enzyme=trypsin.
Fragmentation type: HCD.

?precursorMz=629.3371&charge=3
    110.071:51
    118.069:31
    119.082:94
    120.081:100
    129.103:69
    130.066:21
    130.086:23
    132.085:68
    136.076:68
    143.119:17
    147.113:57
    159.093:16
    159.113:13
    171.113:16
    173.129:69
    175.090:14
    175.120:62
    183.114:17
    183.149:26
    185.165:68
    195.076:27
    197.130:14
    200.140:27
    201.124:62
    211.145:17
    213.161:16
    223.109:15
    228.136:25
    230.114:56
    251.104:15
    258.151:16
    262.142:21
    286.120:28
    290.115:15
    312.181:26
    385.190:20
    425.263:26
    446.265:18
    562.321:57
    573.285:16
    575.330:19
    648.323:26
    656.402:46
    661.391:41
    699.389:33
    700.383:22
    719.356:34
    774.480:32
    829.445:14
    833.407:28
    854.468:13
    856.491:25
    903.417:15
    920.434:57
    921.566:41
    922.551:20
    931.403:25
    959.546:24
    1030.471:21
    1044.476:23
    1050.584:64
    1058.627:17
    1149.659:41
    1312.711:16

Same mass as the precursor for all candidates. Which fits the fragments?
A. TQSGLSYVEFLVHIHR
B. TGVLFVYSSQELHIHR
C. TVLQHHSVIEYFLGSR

Option: A; peptide: TQSGLSYVEFLVHIHR. Match counts for b and y ions: 12 for A, 4 for B and 2 for C.

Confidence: high, 99%
Fragment matches: immonium F 120.081 | immonium Y 136.076 | y8+ 1050.584 | y1+ 175.120 | y4+ 562.321 | b2+ 230.114 | immonium H 110.071 | y9+ 1149.659 | y5+ 661.391 | y6+ 774.480 | y2+ 312.181 | y3+ 425.263 | y11++ 700.383 | y9++ 575.330 | y10+ 1312.711